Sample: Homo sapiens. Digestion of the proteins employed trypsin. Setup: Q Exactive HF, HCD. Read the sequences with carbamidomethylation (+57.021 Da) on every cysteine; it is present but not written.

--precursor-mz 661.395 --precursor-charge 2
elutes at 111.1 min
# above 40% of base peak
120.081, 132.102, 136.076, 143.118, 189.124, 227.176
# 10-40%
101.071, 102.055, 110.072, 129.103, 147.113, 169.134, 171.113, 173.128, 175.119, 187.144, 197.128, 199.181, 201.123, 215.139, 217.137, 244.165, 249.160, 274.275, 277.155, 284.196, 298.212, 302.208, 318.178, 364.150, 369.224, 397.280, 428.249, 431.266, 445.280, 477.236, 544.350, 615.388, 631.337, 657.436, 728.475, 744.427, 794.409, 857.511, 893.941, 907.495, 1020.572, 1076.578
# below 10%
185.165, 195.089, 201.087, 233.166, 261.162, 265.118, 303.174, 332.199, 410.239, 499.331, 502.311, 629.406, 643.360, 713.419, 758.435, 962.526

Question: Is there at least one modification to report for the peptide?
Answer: Nope.

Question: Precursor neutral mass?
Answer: Neutral mass: 1320.775 Da; formula: (m/z − 1.00728) × 2.

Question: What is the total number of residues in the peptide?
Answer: 12 residues in total.

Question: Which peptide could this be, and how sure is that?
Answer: ILAVFLAEYLGL 0.99

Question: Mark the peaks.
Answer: 132.102 y1 | 189.124 y2 | 302.208 y3 | 227.176 b2 | 298.212 b3 | 397.280 b4 | 544.350 b5 | 657.436 b6 | 728.475 b7 | 857.511 b8 | 1020.572 b9 | 171.113 y2-H2O | 284.196 y3-H2O | 907.495 y8-H2O | 199.181 a2 | 201.087 int(AE) | 233.166 int(FL-CO) | 249.160 int(YL-CO) | 261.162 int(FL) | 277.155 int(YL) | 332.199 int(FLA) | 364.150 int(AEY) | 431.266 int(LAVF) | 477.236 int(LAEY) | 102.055 imm. E | 120.081 imm. F | 136.076 imm. Y

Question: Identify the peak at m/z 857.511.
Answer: At m/z 857.511 the ion is b8, which denotes the first 8 residues (ILAVFLAE), charge 1+.